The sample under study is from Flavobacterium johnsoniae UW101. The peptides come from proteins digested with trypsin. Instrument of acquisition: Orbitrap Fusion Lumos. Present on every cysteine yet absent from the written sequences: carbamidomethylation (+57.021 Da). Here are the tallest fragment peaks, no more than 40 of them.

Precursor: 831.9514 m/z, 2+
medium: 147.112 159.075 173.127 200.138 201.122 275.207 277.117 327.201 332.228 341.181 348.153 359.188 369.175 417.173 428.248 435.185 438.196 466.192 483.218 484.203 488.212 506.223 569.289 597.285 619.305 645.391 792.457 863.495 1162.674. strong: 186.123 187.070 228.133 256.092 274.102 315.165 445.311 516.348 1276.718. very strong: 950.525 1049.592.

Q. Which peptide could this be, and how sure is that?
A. GESLNIVSAFEALGKK, 99%

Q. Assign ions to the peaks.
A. 147.112 is y1, 275.207 is y2, 332.228 is y3, 445.311 is y4, 516.348 is y5, 645.391 is y6, 792.457 is y7, 863.495 is y8, 950.525 is y9, 1049.592 is y10, 1162.674 is y11, 1276.718 is y12, 187.070 is b2, 274.102 is b3, 256.092 is b3-H2O, 369.175 is b4-H2O, 483.218 is b5-H2O, 484.203 is b5-NH3, 597.285 is b6-NH3, 159.075 is a2, 173.127 is internal SL-CO, 186.123 is internal GK, 200.138 is internal LN-CO, 201.122 is internal SL, 228.133 is internal LN, 277.117 is internal FE, 315.165 is internal SLN, 327.201 is internal NIV, 348.153 is internal AFE, 428.248 is internal SLNI, 435.185 is internal SAFE

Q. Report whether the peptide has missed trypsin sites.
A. Missed cleavages: 1; C-terminal to K15.